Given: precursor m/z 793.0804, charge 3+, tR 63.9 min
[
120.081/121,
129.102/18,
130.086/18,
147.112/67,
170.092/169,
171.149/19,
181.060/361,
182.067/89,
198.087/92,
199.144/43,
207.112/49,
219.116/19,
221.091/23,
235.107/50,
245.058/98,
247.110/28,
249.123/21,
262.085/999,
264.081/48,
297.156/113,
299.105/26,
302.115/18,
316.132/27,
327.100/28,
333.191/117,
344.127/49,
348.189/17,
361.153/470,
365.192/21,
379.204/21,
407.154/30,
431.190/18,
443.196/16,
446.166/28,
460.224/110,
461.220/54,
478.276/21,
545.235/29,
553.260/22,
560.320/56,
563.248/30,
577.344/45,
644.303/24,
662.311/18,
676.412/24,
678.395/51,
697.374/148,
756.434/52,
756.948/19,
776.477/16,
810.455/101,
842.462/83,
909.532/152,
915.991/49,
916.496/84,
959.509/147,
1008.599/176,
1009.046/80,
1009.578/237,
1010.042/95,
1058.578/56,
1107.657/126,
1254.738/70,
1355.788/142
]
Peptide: NM(ox)VVSFGDGVTFVVVLHQVWK
ID confidence: 0.99
Close rivals: n/a
Formula: C111H169N27O29S
Calculated mass: 2376.2300 Da
Precursor error: -4.5 ppm
Share of listed intensity explained: 74%
Bonds covered: 16 of 20
From protein: Inter-alpha-trypsin inhibitor heavy chain H3 (ITIH3, Q06033)
Protein positions: 763-783
Species: Homo sapiens
Ion assignments: 147.112 [y1], 333.191 [y2], 560.320 [y4], 697.374 [y5], 810.455 [y6], 909.532 [y7], 1008.599 [y8], 1107.657 [y9], 1254.738 [y10], 1355.788 [y11], 678.395 [y11 2+], 756.434 [y13 2+], 842.462 [y15 2+], 915.991 [y16 2+], 959.509 [y17 2+], 1009.046 [y18 2+], 1058.578 [y19 2+], 262.085 [b2], 361.153 [b3], 460.224 [b4], 129.102 [y1-H2O], 130.086 [y1-NH3], 198.087 [b2-CH4SO], 245.058 [b2-NH3], 297.156 [b3-CH4SO], 344.127 [b3-NH3], 443.196 [b4-NH3], 171.149 [internal-VV-CO], 199.144 [internal-VV], 207.112 [internal-SF-CO], 219.116 [internal-M(ox)V-CO], 235.107 [internal-SF], 247.110 [internal-M(ox)V], 249.123 [internal-TF], 348.189 [internal-VTF], 365.192 [internal-HQV], 379.204 [internal-LHQ], 407.154 [internal-SFGD], 478.276 [internal-VLHQ], 120.081 [immonium F], 916.496 [y16 2+ 13C]

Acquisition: Sample origin: Homo sapiens. Enzyme used for proteolysis: trypsin. Fragmentation | HCD.